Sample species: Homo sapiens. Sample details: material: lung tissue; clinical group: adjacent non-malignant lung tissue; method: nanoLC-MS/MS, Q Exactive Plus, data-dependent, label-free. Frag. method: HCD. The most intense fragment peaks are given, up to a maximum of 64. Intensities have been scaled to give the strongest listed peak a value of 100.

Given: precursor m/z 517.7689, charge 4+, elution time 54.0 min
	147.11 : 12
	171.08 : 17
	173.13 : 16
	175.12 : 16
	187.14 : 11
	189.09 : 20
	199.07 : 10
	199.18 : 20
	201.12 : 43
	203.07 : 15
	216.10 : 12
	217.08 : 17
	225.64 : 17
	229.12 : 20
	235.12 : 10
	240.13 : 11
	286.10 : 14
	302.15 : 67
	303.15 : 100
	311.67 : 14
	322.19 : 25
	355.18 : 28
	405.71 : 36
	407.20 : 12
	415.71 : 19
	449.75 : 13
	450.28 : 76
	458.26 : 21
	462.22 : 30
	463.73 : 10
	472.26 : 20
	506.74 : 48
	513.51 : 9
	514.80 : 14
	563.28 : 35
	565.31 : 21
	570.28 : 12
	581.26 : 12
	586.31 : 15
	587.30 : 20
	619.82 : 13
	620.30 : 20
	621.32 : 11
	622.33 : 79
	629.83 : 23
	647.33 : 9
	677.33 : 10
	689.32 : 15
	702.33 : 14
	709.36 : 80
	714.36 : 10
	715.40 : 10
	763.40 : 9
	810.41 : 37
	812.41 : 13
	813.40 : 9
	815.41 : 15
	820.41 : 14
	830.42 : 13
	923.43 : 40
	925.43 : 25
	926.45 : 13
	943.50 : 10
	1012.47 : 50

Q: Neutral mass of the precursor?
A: Multiplying (m/z − 1.00728) by 4 gives a neutral mass of 2067.046 Da.

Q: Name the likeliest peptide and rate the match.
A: {"KTDLEKDIISDTSGDFRK": 0.99}

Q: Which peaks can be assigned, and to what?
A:
y1 147.11
internal TS-H2O 171.08
internal IS-CO 173.13
internal TS 189.09
internal TD-H2O 199.07
internal IS 201.12
internal SD 203.07
internal TD 217.08
y3++ 225.64
internal DL 229.12
y5-NH3++ 303.15
y5++ 311.67
y6++ 355.18
y7++ 405.71
b7-NH3++ 407.20
b7++ 415.71
y3 450.28
b4 458.26
b8++ 472.26
y9++ 506.74
precursor-NH3++++ 513.51
y10++ 563.28
y4 565.31
b5-NH3 570.28
b5 587.30
y11++ 619.82
b11-NH3++ 621.32
y5 622.33
b11++ 629.83
y17+++ 647.33
y12++ 677.33
y6 709.36
b6 715.40
y7 810.41
b7-H2O 812.41
b7-NH3 813.40
b7 830.42
y8 925.43
b8 943.50
y9 1012.47